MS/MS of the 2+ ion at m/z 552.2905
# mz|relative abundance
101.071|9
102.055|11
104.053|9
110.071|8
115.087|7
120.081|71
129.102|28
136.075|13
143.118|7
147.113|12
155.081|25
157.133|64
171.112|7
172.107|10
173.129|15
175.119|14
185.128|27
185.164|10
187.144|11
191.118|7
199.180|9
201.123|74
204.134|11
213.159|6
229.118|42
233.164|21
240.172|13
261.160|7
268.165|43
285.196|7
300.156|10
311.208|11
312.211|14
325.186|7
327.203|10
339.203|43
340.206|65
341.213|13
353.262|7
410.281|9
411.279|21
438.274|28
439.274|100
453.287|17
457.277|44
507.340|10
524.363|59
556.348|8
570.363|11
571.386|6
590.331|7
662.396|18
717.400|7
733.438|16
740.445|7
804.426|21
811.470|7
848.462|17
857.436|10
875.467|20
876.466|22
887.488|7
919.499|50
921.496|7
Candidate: DLASM[Oxidation]IPGVGK
Posterior probability: 99%
Lower-ranked matches: none in contention
Theoretical neutral mass: 1102.5692 Da; Share of listed intensity explained: 28%; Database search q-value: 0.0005; Observed mass: 1102.566 Da
Peak annotations: 147.11 y1, 204.13 y2, 457.28 y5, 570.36 y6, 717.40 y7, 804.43 y8, 875.47 y9, 229.12 b2, 300.16 b3, 129.10 y1-H2O, 811.47 y9-CH4SO, 201.12 a2, 268.17 IPG internal, 104.05 imm M, 876.47 y9+i

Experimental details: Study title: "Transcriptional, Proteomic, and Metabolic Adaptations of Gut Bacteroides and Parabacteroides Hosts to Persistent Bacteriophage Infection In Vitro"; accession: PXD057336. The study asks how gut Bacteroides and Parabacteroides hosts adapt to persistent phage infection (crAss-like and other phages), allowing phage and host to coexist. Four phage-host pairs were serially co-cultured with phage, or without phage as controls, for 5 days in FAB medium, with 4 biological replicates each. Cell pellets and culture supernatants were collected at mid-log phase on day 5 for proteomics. Proteins were subjected to digestion with trypsin. The instrument was Orbitrap Exploris 480, and the fragmentation method was HCD.